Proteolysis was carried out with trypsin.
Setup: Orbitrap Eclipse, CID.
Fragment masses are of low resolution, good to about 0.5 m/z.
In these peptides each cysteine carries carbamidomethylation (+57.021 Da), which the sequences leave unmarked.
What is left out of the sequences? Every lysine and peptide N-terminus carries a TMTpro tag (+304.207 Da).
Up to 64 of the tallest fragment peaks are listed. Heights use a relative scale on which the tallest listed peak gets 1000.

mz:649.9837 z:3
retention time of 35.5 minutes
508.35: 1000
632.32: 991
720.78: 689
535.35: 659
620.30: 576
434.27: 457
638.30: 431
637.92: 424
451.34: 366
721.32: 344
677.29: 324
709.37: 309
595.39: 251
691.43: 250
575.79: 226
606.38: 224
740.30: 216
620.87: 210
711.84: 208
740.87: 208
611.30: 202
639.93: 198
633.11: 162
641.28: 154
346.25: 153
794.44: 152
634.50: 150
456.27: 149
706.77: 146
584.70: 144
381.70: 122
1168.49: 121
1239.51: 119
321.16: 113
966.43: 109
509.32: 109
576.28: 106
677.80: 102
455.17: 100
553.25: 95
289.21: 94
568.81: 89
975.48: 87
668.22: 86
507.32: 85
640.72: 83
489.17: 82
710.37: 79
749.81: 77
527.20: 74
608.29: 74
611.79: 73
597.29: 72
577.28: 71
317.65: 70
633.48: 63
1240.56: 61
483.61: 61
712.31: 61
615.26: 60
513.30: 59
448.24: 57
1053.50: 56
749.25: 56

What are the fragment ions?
{"451.34": "y1 +K", "508.35": "y2 +G", "595.39": "y3 +S", "709.37": "y5 +GG", "448.24": "y7++ +DA", "434.27": "b1 +E", "608.29": "b3 +SS", "794.44": "b5 +GE", "966.43": "b7 +GD", "1053.50": "b8 +S", "527.20": "b8++", "1168.49": "b9 +D", "584.70": "b9++", "1239.51": "b10 +A", "620.30": "b10++", "677.29": "b12++ +GG", "720.78": "b13++ +S", "691.43": "y5-H2O", "568.81": "y10-H2O++", "575.79": "b9-H2O++", "611.30": "b10-H2O++", "639.93": "b11-H2O++", "711.84": "b13-H2O++", "740.30": "b14-H2O++", "509.32": "y2 13C", "710.37": "y5 13C", "1240.56": "b10 13C"}

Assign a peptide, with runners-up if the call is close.
ESSGEGDSDAGGSGK (very strong, 99%)

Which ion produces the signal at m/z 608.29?
m/z 608.29 is assigned as b3, that is, the first 3 residues (ESS), charge 1+.